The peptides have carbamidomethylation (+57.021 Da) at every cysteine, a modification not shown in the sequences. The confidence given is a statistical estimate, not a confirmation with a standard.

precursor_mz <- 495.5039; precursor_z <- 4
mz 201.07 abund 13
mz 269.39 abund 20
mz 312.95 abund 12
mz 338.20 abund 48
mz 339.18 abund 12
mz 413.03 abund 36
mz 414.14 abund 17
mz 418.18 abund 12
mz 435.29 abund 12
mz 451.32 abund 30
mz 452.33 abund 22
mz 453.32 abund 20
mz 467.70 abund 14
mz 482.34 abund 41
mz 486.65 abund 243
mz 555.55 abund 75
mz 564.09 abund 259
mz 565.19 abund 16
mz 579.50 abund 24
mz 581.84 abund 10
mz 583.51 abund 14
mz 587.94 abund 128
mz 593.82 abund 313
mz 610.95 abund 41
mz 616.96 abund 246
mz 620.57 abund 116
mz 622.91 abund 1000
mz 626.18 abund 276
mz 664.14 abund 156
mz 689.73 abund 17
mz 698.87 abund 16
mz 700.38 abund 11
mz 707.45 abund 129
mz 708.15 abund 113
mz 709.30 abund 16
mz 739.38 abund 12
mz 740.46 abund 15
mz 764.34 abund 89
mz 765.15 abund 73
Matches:
1) LSNHISSLFREDQ[Deamidated]IYR, probability 75%
2) LSN[Deamidated]HISSLFREDQIYR, probability 10%
3) other, probability 15%
The fragments leave the site open.
Organism: Homo sapiens
Interpreted peaks (top candidate):
338.20 y2
413.03 y6++
451.32 y3
564.09 y8++
593.82 y14+++
622.91 y15+++
664.14 y10++
708.15 y11++
764.34 y12++

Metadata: Source species: Homo sapiens. Recorded for this sample: genotype: G6PD site-specific acetyl-lysine K386; extract: in-gel trypsin digest of G6PD band. The protease used was trypsin. How were the spectra acquired? On LTQ Orbitrap, using CID. MS2 resolution: low (0.5 m/z tolerance).